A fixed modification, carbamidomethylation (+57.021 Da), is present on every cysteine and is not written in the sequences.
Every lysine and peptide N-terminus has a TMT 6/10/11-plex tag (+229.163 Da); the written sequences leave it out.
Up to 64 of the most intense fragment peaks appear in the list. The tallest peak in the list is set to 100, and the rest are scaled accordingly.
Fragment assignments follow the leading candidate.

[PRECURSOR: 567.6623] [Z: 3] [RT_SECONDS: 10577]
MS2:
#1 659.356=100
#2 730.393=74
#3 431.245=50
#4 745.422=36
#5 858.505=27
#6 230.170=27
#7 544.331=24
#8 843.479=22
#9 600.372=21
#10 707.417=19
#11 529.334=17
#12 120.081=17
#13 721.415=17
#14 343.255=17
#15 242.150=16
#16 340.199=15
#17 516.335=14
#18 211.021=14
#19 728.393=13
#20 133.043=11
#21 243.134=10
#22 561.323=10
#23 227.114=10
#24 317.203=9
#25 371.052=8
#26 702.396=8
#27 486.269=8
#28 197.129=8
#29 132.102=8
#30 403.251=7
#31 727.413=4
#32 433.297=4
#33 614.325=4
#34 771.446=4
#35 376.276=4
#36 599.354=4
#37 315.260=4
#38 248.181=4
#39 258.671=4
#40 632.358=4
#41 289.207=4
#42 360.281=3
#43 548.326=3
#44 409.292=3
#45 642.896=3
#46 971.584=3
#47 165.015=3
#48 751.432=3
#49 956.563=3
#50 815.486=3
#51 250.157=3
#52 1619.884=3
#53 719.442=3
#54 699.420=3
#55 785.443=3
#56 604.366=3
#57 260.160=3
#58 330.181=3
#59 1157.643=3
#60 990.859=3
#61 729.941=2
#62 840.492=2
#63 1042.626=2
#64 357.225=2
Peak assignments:
- 132.102: y1
- 230.170: cleaved tag
- 242.150: y2-18
- 243.134: y2-17
- 260.160: y2
- 289.207: a1
- 317.203: b1
- 357.225: int(LSR)
- 403.251: a2
- 431.245: b2
- 486.269: int(SRLE)
- 516.335: a3
- 544.331: b3
- 659.356: b4
- 702.396: a5
- 721.415: b11^2+
- 727.413: y6-18
- 728.393: y6-17
- 730.393: b5
- 745.422: y6
- 785.443: b12^2+
- 815.486: a6
- 840.492: y7-18
- 843.479: b6
- 858.505: y7
- 956.563: b7
- 971.584: y8
- 1042.626: y9
- 1157.643: y10
Matches:
1) SNIDALLSRLEQI - 99%
PTMs: only the fixed ones; Elemental formula: C71[13C]4H130N19[15N]O24; Precursor mass error: -1.2 ppm; Share of listed intensity explained: 67%; Cleavages seen: 9 of 12; Protein: RNA-binding protein Raly (RALY, Q9UKM9); Residues: 199-211; Species: Homo sapiens; Precursor neutral mass: 1699.965 Da; Order taken from the database: S8-E11

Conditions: The sample derives from Homo sapiens. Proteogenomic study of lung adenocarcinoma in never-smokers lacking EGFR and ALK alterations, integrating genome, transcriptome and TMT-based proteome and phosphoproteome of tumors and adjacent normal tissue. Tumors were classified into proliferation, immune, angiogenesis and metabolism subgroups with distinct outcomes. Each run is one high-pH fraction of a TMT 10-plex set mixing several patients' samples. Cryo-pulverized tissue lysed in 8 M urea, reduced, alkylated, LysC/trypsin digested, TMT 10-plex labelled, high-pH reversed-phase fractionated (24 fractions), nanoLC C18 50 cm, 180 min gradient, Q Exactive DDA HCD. Conditions of this sample: material: lung tissue; clinical group: never-smoker lung adenocarcinoma without EGFR or ALK alteration; extract: tryptic peptides, high-pH reversed-phase fraction, global proteome; fraction: 3. Cleaved with trypsin. MS/MS on Q Exactive, fragmentation by HCD.